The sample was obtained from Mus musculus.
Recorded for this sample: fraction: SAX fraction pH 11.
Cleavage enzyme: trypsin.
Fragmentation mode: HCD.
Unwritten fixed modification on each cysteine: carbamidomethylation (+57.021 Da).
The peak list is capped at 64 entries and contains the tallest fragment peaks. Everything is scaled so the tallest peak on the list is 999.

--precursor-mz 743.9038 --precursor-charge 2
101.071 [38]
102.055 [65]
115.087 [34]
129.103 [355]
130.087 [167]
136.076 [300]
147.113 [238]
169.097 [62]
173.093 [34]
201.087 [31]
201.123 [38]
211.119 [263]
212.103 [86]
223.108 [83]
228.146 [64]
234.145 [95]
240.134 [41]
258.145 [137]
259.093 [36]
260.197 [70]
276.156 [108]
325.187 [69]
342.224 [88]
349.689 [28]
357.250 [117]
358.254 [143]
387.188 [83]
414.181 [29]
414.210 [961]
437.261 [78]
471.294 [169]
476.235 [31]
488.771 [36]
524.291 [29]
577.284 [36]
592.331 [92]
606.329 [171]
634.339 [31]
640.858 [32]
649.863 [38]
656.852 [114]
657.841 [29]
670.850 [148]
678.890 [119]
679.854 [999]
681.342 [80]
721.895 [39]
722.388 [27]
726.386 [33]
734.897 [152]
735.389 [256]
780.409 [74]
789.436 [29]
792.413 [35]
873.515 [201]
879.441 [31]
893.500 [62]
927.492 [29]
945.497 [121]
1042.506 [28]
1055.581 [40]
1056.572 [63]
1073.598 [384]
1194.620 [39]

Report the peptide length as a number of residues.
The peptide has 13 residues.

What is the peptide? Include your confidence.
ARADQRVLTAEEK (confident)

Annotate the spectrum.
101.07 is imm(Q); 102.06 is imm(E); 129.10 is y1-H2O; 130.09 is y1-NH3; 147.11 is y1; 173.09 is int TA; 201.09 is int AE; 211.12 is b2-NH3; 228.15 is b2; 258.15 is y2-H2O; 259.09 is int EE; 276.16 is y2; 349.69 is b6 2+; 387.19 is y3-H2O; 414.21 is b4; 476.24 is y4; 577.28 is y5; 606.33 is b11 2+; 670.85 is b12 2+; 681.34 is b6-NH3; 734.90 is precursor-H2O 2+; 735.39 is precursor-NH3 2+; 780.41 is b7-NH3; 789.44 is y7; 893.50 is b8-NH3; 1055.58 is y9-H2O; 1056.57 is y9-NH3; 1073.60 is y9; 1194.62 is b11-NH3